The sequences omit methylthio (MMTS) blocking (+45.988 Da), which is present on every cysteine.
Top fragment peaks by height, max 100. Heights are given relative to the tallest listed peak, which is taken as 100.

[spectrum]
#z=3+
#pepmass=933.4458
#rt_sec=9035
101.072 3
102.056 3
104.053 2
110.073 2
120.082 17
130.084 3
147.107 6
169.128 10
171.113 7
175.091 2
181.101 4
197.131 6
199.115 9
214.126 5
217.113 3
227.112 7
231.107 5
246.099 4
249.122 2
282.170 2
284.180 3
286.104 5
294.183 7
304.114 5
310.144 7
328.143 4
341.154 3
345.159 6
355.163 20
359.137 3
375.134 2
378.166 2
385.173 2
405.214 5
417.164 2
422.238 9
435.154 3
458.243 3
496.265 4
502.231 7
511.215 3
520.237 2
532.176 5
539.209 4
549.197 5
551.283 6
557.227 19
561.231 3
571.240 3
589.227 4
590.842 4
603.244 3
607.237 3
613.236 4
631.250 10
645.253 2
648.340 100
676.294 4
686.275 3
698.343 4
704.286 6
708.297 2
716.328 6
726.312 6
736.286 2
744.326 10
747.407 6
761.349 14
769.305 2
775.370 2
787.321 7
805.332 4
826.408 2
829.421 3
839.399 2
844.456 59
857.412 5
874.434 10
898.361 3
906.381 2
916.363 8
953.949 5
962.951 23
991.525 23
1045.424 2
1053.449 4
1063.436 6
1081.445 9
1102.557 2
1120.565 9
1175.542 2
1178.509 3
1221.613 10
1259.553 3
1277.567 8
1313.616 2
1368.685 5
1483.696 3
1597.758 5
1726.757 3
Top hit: SSEMNVLIPTEGGDFTEFPVPEQFK
Match probability: 99%
Formula: C126H188N28O42S
Monoisotopic mass: 2797.3157 Da
Mass error: -0.0 ppm
Share of listed intensity explained: 60%
Bond coverage: 16 of 24
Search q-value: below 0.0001
Protein: Adenylyl cyclase-associated protein (CAP1, A0A1D5Q032)
Location: 428-452
Taxon: Gallus gallus
Ion assignments: Q immonium (101.072), E immonium (102.056), M immonium (104.053), F immonium (120.082), y1-17 (130.084), internal FT (249.122), b3-18 (286.104), y2 (294.183), b3 (304.114), internal MNV (345.159), internal PEQ (355.163), internal EMN (375.134), internal FTE (378.166), internal PTEG (385.173), y3-17 (405.214), y3 (422.238), b4 (435.154), internal MNVL (458.243), y8^2 (496.265), internal PEQF (502.231), b5-17 (532.176), b5 (549.197), y4 (551.283), y5 (648.340), b7-17 (744.326), y6 (747.407), b7 (761.349), y7 (844.456), b8-17 (857.412), b8 (874.434), y17-18^2 (953.949), y17^2 (962.951), y8 (991.525), y9-18 (1102.557), y9 (1120.565), y10 (1221.613), y11 (1368.685), y14 (1597.758)

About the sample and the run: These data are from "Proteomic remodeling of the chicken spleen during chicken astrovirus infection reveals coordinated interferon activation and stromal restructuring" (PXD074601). The material is from Gallus gallus. Sample conditions: strain: specific-pathogen-free White Leghorn; material: spleen; time: 4 days post-infection. Peptides were generated by digestion with trypsin. The mass spectrometer used for acquisition was Q Exactive.